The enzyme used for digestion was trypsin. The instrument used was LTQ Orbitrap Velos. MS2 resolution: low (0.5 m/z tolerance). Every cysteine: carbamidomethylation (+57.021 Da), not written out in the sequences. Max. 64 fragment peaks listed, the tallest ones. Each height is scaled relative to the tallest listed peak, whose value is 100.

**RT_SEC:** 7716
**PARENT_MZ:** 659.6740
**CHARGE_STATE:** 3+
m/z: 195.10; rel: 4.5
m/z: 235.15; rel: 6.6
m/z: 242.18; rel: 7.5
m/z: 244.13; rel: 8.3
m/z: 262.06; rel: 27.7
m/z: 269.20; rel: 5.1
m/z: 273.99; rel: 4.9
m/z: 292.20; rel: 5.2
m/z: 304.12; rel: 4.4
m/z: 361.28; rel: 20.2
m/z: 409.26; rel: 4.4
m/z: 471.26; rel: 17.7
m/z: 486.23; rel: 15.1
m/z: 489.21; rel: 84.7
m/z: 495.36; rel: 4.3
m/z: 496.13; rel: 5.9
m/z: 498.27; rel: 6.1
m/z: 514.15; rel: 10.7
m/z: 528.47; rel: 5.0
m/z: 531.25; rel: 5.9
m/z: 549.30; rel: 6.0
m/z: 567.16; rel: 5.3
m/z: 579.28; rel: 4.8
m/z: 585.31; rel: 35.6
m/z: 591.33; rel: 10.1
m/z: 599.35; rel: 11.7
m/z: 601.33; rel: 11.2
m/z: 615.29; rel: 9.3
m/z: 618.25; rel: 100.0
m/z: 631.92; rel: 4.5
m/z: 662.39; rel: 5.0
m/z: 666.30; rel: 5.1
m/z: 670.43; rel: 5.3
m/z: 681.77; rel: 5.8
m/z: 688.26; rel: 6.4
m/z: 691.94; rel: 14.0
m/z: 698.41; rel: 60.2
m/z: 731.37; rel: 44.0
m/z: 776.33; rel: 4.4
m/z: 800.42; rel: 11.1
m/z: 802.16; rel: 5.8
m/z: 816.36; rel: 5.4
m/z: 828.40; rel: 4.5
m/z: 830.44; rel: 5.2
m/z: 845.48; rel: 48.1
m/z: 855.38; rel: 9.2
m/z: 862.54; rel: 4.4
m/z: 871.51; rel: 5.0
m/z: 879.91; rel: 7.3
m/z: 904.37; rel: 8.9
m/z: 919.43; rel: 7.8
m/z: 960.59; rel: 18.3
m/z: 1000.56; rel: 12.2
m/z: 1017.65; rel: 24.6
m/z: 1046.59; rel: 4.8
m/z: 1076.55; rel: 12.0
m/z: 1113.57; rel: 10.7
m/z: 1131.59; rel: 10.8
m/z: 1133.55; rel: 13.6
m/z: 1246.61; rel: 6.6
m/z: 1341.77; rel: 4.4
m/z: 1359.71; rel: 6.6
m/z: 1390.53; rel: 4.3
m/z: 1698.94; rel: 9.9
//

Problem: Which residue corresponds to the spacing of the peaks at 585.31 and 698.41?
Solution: Subtraction gives 113.10, which matches the residue mass of leucine or isoleucine (L/I) (113.08).

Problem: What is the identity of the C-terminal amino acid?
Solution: Arginine, written R.

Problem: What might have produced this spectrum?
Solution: VKDEIIFDGNDLEQVSR [99%]

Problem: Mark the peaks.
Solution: 618.25 y5, 489.21 y4, 698.41 b6, 845.48 b7, 731.37 y6, 585.31 b5, 262.06 y2, 1017.65 b9 or y9, 361.28 y3, 960.59 b8 or y8, 471.26 y4-H2O, 1000.56 y9-NH3 or b9-NH3, 601.33 y5-NH3, 1131.59 b10, 1113.57 b10-H2O, 615.29 b11-NH3++ or b11-H2O++, 244.13 y2-H2O, 1359.71 b12, 1246.61 b11, 670.43 a6, 1341.77 b12-H2O

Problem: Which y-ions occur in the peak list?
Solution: y2, y3, y4, y5 and y6.

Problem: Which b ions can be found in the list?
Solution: b5, b6, b7, b10, b11 and b12.

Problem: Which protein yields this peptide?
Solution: 60S ribosomal protein L9, putative (CGC20_6165, A0A3S7X3V0), residues 139 to 155; it is shared, with other genes numbering 1.